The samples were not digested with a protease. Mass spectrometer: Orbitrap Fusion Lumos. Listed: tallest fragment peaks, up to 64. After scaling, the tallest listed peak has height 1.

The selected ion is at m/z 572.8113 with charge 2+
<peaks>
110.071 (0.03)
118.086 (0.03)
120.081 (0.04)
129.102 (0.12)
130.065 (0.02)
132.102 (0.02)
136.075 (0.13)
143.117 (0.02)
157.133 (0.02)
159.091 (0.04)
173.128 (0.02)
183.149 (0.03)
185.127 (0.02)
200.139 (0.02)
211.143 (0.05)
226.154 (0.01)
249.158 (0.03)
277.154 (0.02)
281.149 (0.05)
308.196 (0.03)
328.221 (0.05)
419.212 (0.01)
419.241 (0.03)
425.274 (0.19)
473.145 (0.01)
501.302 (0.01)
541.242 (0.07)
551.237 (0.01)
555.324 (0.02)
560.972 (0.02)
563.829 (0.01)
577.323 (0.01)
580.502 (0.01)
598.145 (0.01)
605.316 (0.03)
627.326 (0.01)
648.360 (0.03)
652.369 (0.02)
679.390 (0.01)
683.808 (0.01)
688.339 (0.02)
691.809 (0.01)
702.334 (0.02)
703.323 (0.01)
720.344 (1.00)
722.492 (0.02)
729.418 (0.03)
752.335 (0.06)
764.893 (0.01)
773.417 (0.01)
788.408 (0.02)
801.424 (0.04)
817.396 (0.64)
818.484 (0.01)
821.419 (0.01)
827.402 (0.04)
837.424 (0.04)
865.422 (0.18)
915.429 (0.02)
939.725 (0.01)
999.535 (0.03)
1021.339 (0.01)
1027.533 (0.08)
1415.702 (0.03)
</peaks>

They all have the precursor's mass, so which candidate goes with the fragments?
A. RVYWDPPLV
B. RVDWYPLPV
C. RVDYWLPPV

A, i.e. RVYWDPPLV. Matches (b and y ions) = 8 for A, 6 for B and 4 for C.

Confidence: almost certain
Peak annotations: 118.086 y1, 136.075 immonium Y, 159.091 immonium W, 183.149 internal-PL-CO, 211.143 internal-PL, 308.196 internal-PPL, 328.221 y3, 419.241 b3, 425.274 y4, 577.323 a4, 605.316 b4, 702.334 b5-H2O, 703.323 b5-NH3, 720.344 b5, 817.396 b6, 999.535 a8, 1027.533 b8